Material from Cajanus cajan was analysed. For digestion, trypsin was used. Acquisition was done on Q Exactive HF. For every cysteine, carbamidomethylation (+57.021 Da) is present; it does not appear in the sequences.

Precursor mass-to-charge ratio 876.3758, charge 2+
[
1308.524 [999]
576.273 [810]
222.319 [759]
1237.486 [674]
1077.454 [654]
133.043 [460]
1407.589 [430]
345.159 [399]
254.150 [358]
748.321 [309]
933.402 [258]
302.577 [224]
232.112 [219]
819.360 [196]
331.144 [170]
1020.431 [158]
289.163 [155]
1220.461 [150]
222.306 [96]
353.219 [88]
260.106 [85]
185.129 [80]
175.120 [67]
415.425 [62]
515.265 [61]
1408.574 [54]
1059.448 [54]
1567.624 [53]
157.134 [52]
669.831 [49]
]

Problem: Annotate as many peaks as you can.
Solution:
| m/z | ion |
|---|---|
| 175.120 | y(1) +R |
| 289.163 | y(2) +N |
| 576.273 | y(5) +GTE |
| 748.321 | y(7) +GD |
| 1020.431 | y(10) +SNA |
| 1077.454 | y(11) +G |
| 1237.486 | y(12) +C |
| 1308.524 | y(13) +A |
| 1407.589 | y(14) +V |
| 1567.624 | y(15) +C |
| 185.129 | b(2) +AL |
| 345.159 | b(3) +C |
| 515.265 | b(5) +VA |
| 933.402 | b(9) |
| 1059.448 | y(11)-H2O |
| 1220.461 | y(12)-NH3 |
| 157.134 | a(2) |
| 232.112 | internal-CV-CO |
| 260.106 | internal-CV |
| 331.144 | internal-CVA |
| 133.043 | imm C(cam) |

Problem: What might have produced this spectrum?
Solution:
* ALCVACGSNAGDGTENR, 99%

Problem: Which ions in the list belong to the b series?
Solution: b2, b3, b5 and b9.

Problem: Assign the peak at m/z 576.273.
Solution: It is y(5) at m/z 576.273: the last 5 residues (GTENR), charge 1+.

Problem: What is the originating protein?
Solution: Uncharacterized protein (KK1_043422, A0A151QZ58), residues 238 to 254.

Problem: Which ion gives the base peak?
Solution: m/z 1308.524, ion y(13), the last 13 residues (ACGSNAGDGTENR), charge 1+.